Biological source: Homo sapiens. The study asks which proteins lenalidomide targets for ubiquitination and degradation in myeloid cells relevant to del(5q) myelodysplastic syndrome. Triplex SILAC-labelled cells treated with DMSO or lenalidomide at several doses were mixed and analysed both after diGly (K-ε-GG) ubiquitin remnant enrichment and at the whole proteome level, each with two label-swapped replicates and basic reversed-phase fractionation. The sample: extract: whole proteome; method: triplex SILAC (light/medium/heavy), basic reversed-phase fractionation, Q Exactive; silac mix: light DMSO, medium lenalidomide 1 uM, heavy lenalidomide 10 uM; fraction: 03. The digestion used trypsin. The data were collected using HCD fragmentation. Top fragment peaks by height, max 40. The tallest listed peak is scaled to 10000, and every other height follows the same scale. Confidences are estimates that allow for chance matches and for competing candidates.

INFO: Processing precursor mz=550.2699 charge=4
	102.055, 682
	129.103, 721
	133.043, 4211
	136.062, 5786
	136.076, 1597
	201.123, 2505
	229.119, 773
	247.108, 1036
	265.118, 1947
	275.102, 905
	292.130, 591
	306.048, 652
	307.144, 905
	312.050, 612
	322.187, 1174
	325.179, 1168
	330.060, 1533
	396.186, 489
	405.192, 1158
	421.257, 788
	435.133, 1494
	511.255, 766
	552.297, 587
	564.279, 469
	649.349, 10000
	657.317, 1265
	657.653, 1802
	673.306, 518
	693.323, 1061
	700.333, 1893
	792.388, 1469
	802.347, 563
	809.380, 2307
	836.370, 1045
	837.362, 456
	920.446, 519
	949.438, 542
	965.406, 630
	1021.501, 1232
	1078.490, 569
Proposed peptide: VENTRWDYLTQVEKEC[Carbamidomethyl]K (prob. 99%)
Chemical formula: C95H148N26O32S; Monoisotopic mass: 2197.0474 Da; Cleavages seen: 8 of 16; Protein match: Calcyclin-binding protein (CACYBP, Q9HB71); Position in protein: 158-174; Taxon: Homo sapiens; Precursor neutral mass: 2197.050 Da; Residues the ladder does not order: N3-L9, K14-E15, C16-K17
Fragment ions:
	102.055, 682 immonium E
	129.103, 721 y1-H2O
	133.043, 4211 immonium C(cam)
	136.062, 5786 n/a
	136.076, 1597 immonium Y
	201.123, 2505 a2
	229.119, 773 b2
	247.108, 1036 n/a
	265.118, 1947 n/a
	275.102, 905 n/a
	292.130, 591 n/a
	306.048, 652 n/a
	307.144, 905 y2
	312.050, 612 n/a
	322.187, 1174 n/a
	325.179, 1168 n/a
	330.060, 1533 n/a
	396.186, 489 n/a
	405.192, 1158 n/a
	421.257, 788 n/a
	435.133, 1494 n/a
	511.255, 766 y8++
	552.297, 587 n/a
	564.279, 469 y4
	649.349, 10000 n/a
	657.317, 1265 y15+++
	657.653, 1802 y15+++ isotope
	673.306, 518 n/a
	693.323, 1061 y5
	700.333, 1893 y16+++
	792.388, 1469 y6
	802.347, 563 n/a
	809.380, 2307 b13-NH3++
	836.370, 1045 n/a
	837.362, 456 n/a
	920.446, 519 y7
	949.438, 542 n/a
	965.406, 630 n/a
	1021.501, 1232 y8
	1078.490, 569 n/a